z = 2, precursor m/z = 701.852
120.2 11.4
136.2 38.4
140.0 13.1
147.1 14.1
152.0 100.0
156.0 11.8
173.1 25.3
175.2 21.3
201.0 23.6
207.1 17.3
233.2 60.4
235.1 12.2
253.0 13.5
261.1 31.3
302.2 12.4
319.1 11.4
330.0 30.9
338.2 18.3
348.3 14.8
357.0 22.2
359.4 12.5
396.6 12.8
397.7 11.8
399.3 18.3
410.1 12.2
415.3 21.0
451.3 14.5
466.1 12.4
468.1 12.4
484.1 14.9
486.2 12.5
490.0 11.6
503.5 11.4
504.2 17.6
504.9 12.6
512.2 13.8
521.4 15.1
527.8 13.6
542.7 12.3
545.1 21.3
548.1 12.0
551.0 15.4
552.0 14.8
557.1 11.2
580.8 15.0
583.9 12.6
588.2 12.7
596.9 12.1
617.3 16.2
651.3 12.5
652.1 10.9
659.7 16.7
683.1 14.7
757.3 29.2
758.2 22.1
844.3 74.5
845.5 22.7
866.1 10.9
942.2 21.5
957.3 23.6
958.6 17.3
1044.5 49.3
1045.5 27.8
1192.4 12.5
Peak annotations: y1 +R 175.2; y4 +ETV 504.2; y5 +L 617.3; b2 +IF 261.1; b3 +S 348.3; b5 +LS 548.1; y4-18 486.2; y7-98 757.3; y8-98 844.3; y9-98 957.3; y10-98 1044.5; b3-18 330.0; a2 233.2; immonium F 120.2; y8-98 iso1 845.5; y10-98 iso1 1045.5
Rank 1: IFSLSGT(+79.97)LETVR [0.70]; or IFSLS(+79.97)GTLETVR [0.15]; or IFSLSGTLET(+79.97)VR [0.10]
These differ only in where the modification sits.
From protein: Polymerase delta-interacting protein 2 (Poldip2, Q91VA6); Taxon: Mus musculus; Precursor neutral mass: 1401.689 Da

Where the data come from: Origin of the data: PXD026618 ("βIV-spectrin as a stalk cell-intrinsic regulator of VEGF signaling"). The sample analysed here came from Mus musculus. Conditions of this sample: material: endothelial cells; extract: phosphopeptide enrichment, Fe-NTA. Instrument of acquisition: Orbitrap Fusion Lumos. MS2 resolution: low (0.5 m/z tolerance).